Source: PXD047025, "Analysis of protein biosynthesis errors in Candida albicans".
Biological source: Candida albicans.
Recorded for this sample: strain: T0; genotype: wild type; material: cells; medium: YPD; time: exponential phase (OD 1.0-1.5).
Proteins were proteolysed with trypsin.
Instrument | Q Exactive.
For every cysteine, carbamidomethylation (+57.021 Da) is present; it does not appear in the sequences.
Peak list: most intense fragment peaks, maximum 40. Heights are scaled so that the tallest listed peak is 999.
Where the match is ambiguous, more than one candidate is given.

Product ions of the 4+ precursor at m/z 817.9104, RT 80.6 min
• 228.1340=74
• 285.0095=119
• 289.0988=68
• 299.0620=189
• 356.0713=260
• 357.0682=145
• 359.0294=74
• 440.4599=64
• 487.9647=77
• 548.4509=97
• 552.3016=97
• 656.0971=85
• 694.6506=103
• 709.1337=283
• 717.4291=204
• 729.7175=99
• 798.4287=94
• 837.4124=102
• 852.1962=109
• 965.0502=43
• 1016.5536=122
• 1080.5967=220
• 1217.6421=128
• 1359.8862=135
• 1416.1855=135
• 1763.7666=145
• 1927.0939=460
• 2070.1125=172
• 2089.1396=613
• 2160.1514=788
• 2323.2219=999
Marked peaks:
internal-NL 228.1340
y4 552.3016
y18++ 1080.5967
y20-NH3++ 1217.6421
y17 2089.1396
y18 2160.1514
y19 2323.2219
Sequence: VNLDTDCQYAYLTGIRDYVTNKIEYLK
Confidence in the match: 0.60
Precursor neutral mass: 3267.612 Da